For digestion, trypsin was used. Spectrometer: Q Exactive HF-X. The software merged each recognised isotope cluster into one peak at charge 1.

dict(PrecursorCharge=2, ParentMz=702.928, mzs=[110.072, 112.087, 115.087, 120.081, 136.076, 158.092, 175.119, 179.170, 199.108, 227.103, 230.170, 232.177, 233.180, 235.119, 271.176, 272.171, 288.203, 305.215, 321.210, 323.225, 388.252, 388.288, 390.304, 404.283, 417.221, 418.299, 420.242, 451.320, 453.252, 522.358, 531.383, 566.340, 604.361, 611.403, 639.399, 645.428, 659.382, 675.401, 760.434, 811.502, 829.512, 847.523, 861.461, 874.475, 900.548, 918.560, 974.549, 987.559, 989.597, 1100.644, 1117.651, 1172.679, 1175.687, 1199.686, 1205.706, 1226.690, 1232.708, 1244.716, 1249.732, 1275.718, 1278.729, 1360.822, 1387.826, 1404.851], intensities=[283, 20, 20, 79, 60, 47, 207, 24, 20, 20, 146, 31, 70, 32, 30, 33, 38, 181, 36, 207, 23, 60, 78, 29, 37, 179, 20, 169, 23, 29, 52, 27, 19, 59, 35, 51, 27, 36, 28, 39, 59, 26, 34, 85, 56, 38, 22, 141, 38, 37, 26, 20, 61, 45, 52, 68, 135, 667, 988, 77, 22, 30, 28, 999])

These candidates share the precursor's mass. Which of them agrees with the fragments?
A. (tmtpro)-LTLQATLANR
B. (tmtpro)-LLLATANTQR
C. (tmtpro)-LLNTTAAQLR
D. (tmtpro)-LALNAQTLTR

Answer: C
Matched b and y ions: 3 for A, 5 for B, 13 for C and 3 for D.

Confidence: almost certain
Interpreted peaks: [(112.087, "imm. R-NH3"), (158.092, "y1-NH3"), (175.119, "y1"), (271.176, "y2-NH3"), (288.203, "y2"), (305.215, "cleaved tag"), (390.304, "a1"), (418.299, "b1"), (531.383, "b2"), (645.428, "b3"), (659.382, "y6"), (760.434, "y7"), (829.512, "b5-H2O"), (847.523, "b5"), (874.475, "y8"), (900.548, "b6-H2O"), (918.560, "b6"), (987.559, "y9"), (989.597, "b7"), (1117.651, "b8"), (1404.851, "prec")]